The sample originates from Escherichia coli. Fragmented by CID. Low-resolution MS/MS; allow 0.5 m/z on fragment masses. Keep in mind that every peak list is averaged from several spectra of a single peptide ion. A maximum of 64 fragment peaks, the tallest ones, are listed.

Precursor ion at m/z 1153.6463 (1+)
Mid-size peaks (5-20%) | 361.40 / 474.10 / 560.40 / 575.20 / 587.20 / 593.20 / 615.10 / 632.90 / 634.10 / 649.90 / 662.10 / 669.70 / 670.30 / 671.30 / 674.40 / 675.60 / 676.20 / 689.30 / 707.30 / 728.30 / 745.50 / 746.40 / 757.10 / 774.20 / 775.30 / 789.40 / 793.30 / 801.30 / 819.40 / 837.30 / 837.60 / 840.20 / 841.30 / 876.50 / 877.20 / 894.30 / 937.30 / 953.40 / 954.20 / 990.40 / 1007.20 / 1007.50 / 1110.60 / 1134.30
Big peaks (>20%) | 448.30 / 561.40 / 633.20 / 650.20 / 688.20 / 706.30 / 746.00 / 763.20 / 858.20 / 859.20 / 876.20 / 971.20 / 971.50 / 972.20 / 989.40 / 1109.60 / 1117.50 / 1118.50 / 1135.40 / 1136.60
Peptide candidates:
* TSQYLLSTLK | very strong
Mods: none
Chemical formula: C52H88N12O17
Theoretical neutral mass: 1152.6390 Da
Residues the ladder does not order: T1-Q3, T8-L9
Interpreted peaks: 361.40 -> y3 | 448.30 -> y4 | 561.40 -> y5 | 575.20 -> b5-H2O | 593.20 -> b5 | 674.40 -> y6 | 688.20 -> b6-H2O | 689.30 -> b6-H2O M+1 | 706.30 -> b6 | 707.30 -> b6 M+1 | 775.30 -> b7-H2O | 793.30 -> b7 | 837.60 -> y7 | 876.50 -> b8-H2O | 989.40 -> b9-H2O | 990.40 -> b9-H2O M+1 | 1007.50 -> b9